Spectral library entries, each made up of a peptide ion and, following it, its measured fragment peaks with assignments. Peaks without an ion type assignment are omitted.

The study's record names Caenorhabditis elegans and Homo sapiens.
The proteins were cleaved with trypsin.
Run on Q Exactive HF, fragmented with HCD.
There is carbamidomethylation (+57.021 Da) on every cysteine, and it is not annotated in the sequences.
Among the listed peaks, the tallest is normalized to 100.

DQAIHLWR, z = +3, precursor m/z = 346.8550
84.045	60	Q-NH3 immonium
86.097	90	L/I immonium
88.040	46	a1
110.072	98	H immonium
158.093	8	y1-NH3
159.092	4	W immonium
175.119	54	y1
223.156	16	int(IH-CO)
227.067	6	b2-NH3
244.094	7	b2
251.150	30	int(IH)
306.174	100	y4²⁺
322.189	5	int(AIH)
344.172	4	y2-NH3
361.199	29	y2
362.716	16	y5²⁺
398.236	6	y6²⁺
453.750	8	y7-NH3²⁺
474.282	45	y3
611.343	22	y4
Confidence in the match: almost certain

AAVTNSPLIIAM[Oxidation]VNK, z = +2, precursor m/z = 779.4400
115.087	29	a2
129.103	98	y1-H2O
130.087	60	y1-NH3
143.082	71	b2
147.113	100	y1
242.150	55	b3
261.156	54	y2
343.200	29	b4
578.299	55	y5
691.388	45	y6
950.606	46	y9-CH4SO
1014.609	79	y9
Confidence in the match: almost certain